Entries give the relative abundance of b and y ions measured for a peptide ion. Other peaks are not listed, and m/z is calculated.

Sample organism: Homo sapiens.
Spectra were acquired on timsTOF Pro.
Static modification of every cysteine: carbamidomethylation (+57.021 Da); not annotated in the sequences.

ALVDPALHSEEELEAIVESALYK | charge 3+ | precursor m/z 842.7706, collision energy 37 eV
494.297 46 y4
618.348 100 y11²⁺
702.854 78 b13²⁺
710.372 55 y6
809.440 16 y7
922.524 5 y8
980.499 35 y17²⁺
993.562 70 y9
1064.544 53 y19²⁺
1122.604 22 y10
1291.616 17 b12

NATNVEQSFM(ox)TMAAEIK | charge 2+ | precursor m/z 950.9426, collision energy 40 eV
260.197 67 y2
287.135 93 b3
389.239 40 y3
401.178 85 b4
460.277 100 y4
500.246 91 b5
531.314 75 y5
629.289 21 b6
662.354 31 y6
757.348 36 b7
763.402 60 y7
844.380 40 b8
910.437 66 y8
1057.506 39 y9
1138.483 10 b10
1144.538 29 y10
1239.531 30 b11
1272.596 36 y11
1401.639 16 y12
1441.609 43 b13
1500.707 5 y13

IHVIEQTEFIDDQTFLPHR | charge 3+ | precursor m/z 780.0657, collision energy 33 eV
205.119 42 y3²⁺
251.150 12 b2
312.178 36 y2
350.219 69 b3
409.231 30 y3
411.229 27 b7²⁺
463.303 19 b4
507.262 29 y8²⁺
522.315 100 y4
564.775 30 y9²⁺
592.345 28 b5
621.317 30 y10²⁺
669.383 50 y5
694.852 42 y11²⁺
720.404 36 b6
770.431 32 y6
784.883 18 b13²⁺
809.897 48 y13²⁺
821.452 27 b7
835.407 18 b14²⁺
873.926 33 y14²⁺
938.447 23 y15²⁺
950.494 16 b8
965.483 30 b16²⁺
994.989 29 y16²⁺
1013.516 14 y8
1044.523 25 y17²⁺
1097.563 32 b9
1128.543 30 y9
1325.674 21 b11
1388.696 6 y11

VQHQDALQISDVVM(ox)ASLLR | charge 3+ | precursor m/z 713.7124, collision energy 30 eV
401.287 47 y3
403.234 89 y7²⁺
460.733 51 b8²⁺
488.319 96 y4
493.252 61 b4
510.281 74 y9²⁺
517.275 100 b9²⁺
553.797 59 y10²⁺
559.356 66 y5
560.791 67 b10²⁺
610.339 81 y11²⁺
618.304 82 b11²⁺
667.839 98 b12²⁺
679.316 51 b6
706.392 61 y6
717.373 62 b13²⁺
792.400 53 b7
805.460 79 y7
826.409 58 b15²⁺
904.528 31 y8
920.458 56 b8
1019.555 56 y9
1020.531 71 y18²⁺
1033.542 52 b9
1106.587 65 y10
1219.672 49 y11
1235.601 42 b11

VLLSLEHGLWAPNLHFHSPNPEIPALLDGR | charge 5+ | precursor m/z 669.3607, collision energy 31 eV
213.160 18 b2
232.140 27 y2
326.244 21 b3
347.167 21 y3
371.216 57 y7²⁺
460.251 7 y4
573.336 38 y5
610.345 20 b11²⁺
644.373 19 y6
741.425 100 y7
792.461 18 b7
849.483 12 b8
854.509 17 y8
962.567 17 b9
983.028 37 b17²⁺
1026.544 21 b18²⁺
1062.553 25 y19²⁺
1080.605 16 y10
1132.092 21 b20²⁺
1148.646 8 b10

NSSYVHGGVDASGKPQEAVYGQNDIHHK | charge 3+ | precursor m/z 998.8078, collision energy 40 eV
452.178 100 b4
534.315 18 y4
818.397 99 y14²⁺
857.395 65 b17²⁺
942.448 60 b19²⁺
989.990 68 y18²⁺
1016.443 50 b10
1023.979 64 b20²⁺
1047.504 60 y19²⁺
1154.059 60 y22²⁺
1231.054 74 b24²⁺
1231.534 12 b13

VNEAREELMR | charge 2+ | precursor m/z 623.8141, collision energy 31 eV
343.161 83 b3
419.243 64 y3
548.286 86 y4
570.299 57 b5
677.329 49 y5
699.342 100 b6
828.385 40 b7
941.469 33 b8
1072.509 57 b9

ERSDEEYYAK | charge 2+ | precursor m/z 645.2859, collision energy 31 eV
488.210 98 b4
544.277 92 y4
617.253 22 b5
673.319 42 y5
746.295 29 b6
909.358 34 b7
1072.422 69 b8
1143.459 100 b9

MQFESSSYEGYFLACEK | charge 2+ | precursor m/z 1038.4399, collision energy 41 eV
260.106 70 b2
276.155 72 y2
407.175 40 b3
436.186 33 y3
507.223 88 y4
536.217 70 b4
620.307 100 y5
623.249 25 b5
710.281 61 b6
767.376 88 y6
797.313 38 b7
930.439 24 y7
960.377 56 b8
987.460 46 y8
1089.419 44 b9
1116.503 35 y9
1279.566 13 y10
1309.504 60 b11
1366.598 6 y11
1453.630 22 y12
1456.573 6 b12
1540.662 44 y13
1640.694 33 b14